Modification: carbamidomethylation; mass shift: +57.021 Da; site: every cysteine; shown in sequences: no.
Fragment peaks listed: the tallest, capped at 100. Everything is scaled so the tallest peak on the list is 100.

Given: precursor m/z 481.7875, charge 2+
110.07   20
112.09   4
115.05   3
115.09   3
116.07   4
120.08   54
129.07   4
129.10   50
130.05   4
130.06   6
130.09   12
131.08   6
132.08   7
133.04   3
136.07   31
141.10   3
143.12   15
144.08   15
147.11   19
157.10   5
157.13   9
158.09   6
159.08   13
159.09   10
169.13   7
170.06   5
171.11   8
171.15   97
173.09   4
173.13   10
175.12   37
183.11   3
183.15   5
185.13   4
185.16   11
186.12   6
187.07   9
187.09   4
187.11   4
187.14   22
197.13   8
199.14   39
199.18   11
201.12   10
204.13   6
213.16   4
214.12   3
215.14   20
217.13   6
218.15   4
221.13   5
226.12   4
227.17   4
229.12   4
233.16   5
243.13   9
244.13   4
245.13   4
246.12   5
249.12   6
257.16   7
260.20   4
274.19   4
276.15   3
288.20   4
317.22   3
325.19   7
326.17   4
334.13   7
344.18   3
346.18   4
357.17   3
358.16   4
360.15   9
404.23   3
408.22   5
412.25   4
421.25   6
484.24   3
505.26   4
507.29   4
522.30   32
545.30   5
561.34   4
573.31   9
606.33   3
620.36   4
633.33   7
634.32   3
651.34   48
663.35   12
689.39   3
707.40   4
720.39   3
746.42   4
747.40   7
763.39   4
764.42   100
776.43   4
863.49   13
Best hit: VVIETFVR
Est. probability: 99%
Monoisotopic mass: 961.5597 Da
Explained intensity: 50%
Measured neutral mass: 961.560 Da
Residues the ladder does not order: none
Assignments:
| m/z | ion |
|---|---|
| 112.09 | R-NH3 immonium |
| 120.08 | F immonium |
| 158.09 | y1-NH3 |
| 171.15 | a2 |
| 175.12 | y1 |
| 185.16 | int(VI-CO) |
| 199.14 | b2 |
| 213.16 | int(VI) |
| 215.14 | int(IE-CO) |
| 221.13 | int(TF-CO) |
| 243.13 | int(IE) |
| 249.12 | int(TF) |
| 257.16 | y2-NH3 |
| 274.19 | y2 |
| 404.23 | y3-NH3 |
| 421.25 | y3 |
| 522.30 | y4 |
| 633.33 | y5-H2O |
| 634.32 | y5-NH3 |
| 651.34 | y5 |
| 689.39 | b6 |
| 746.42 | y6-H2O |
| 747.40 | y6-NH3 |
| 764.42 | y6 |
| 863.49 | y7 |

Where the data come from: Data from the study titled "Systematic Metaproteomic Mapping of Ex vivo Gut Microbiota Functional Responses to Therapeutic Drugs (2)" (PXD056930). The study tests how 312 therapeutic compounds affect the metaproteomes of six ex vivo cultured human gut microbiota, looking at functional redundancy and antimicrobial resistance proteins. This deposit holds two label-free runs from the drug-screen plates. Digestion enzyme: trypsin. Mass spectrometer Orbitrap Exploris 480, fragmentation HCD.